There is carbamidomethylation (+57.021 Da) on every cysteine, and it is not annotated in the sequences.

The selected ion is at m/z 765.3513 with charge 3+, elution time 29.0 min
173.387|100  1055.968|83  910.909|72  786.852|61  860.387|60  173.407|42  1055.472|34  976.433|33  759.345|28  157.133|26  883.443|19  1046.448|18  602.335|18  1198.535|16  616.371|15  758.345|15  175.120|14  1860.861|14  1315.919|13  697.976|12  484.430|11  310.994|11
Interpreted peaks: 175.120 y1+ +R, 602.335 y5+, 883.443 y8+ +GSH, 758.345 y14++, 786.852 y15++ +G, 860.387 y16++ +F, 910.909 y17++ +T, 976.433 y18++ +M, 1055.472 y20++ +GT, 157.133 a2+, 759.345 p-H2O+++, 1055.968 y20++ M+1
Peptide: ALGTMTFGSETDEAGSHAQLDR
P(correct): 90%
Elemental formula: C94H148N28O37S; Mass error: +1.7 ppm; Intensity explained: 65%; Cleavages seen: 9 of 21; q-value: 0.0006; Source protein: L-glyceraldehyde 3-phosphate reductase (gpr4, A0A0D8FRD9); Location: 18-39; Order taken from the database: A1-L2, G3-T4, S9-A14, G15-H17, A18-D21

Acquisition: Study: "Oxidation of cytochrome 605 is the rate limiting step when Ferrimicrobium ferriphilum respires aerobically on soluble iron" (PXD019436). Source species: Ferrimicrobium acidiphilum DSM 19497. Sample conditions: run type: fraction series; strain: DSM 19497; material: cells; fraction: basic reverse phase fraction 07. Proteins were proteolysed with trypsin. MS/MS on Orbitrap Fusion, fragmentation by HCD.